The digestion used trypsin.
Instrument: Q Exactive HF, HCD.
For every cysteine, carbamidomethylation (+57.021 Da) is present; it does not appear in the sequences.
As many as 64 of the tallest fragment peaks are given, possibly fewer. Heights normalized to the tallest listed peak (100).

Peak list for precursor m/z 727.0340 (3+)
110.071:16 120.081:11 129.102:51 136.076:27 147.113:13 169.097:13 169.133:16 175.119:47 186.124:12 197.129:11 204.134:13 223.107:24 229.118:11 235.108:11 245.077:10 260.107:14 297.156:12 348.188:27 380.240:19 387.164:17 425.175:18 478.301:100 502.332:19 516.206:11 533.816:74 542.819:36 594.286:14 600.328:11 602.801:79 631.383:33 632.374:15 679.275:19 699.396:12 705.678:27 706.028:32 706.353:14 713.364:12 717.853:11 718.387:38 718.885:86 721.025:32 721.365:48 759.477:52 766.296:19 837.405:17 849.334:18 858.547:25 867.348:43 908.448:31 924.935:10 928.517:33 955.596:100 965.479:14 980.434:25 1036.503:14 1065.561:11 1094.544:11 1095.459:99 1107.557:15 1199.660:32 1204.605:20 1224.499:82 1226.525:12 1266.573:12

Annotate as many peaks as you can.
ion	m/z
y1 +R	175.12
y4 +TIL	502.33
y5 +E	631.38
y6 +K	759.48
y6²⁺	380.24
y7 +V	858.55
y8 +P	955.60
y8²⁺	478.30
y9²⁺ +E	542.82
y10 +D	1199.66
y10²⁺	600.33
b3 +RDD	387.16
b4 +E	516.21
b5 +Y	679.28
b6 +S	766.30
b7 +T	867.35
b8 +L	980.43
b9 +D	1095.46
b10 +E	1224.50
y9-H2O²⁺	533.82
b7-H2O	849.33
b7-H2O²⁺	425.18
parent-H2O³⁺	721.03
parent-NH3³⁺	721.37
int PV-CO	169.13
int PV	197.13
int LD	229.12
int DE	245.08
immonium Y	136.08

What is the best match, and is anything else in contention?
{"RDDEYSTLDEPVKETILR": "near certain, 99%"}

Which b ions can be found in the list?
b3, b4, b5, b6, b7, b8, b9 and b10.

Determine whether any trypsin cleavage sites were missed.
2, C-terminal to R1 and K13.

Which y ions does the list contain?
y1, y4, y5, y6, y7, y8, y9 and y10.